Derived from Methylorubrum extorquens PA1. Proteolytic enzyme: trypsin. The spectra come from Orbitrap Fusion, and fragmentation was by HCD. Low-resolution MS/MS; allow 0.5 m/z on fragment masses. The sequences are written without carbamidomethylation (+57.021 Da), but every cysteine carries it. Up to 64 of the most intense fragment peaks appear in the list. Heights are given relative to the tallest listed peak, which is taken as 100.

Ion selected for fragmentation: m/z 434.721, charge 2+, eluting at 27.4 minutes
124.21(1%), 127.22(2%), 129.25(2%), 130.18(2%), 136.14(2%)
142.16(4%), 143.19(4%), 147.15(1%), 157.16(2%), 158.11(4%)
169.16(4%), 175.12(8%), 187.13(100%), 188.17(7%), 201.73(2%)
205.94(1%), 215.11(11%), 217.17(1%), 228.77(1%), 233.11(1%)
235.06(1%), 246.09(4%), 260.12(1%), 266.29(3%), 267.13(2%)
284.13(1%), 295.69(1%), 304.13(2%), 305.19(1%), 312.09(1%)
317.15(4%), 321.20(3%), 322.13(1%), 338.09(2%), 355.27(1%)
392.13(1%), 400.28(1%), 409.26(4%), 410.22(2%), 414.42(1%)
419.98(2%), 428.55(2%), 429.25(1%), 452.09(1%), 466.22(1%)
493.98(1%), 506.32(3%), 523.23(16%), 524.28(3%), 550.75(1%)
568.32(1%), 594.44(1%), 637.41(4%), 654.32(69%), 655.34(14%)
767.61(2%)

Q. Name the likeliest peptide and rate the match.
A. TIMNAYR
P(correct): 99%

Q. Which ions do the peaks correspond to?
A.
immonium Y 136.14
y1-H2O 157.16
y1-NH3 158.11
y1 175.12
a2 187.13
b2 215.11
y2-NH3 321.20
y2 338.09
y3 409.26
y4-NH3 506.32
y4 523.23
y4 13C 524.28
y5 654.32
y5 13C 655.34

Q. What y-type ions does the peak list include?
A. y1, y2, y3, y4 and y5.

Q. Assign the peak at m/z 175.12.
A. You are looking at y1 at m/z 175.12, which corresponds to the last residue (R), charge 1+.

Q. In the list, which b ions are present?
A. b2.

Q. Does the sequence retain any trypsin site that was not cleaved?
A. Missed sites: 0.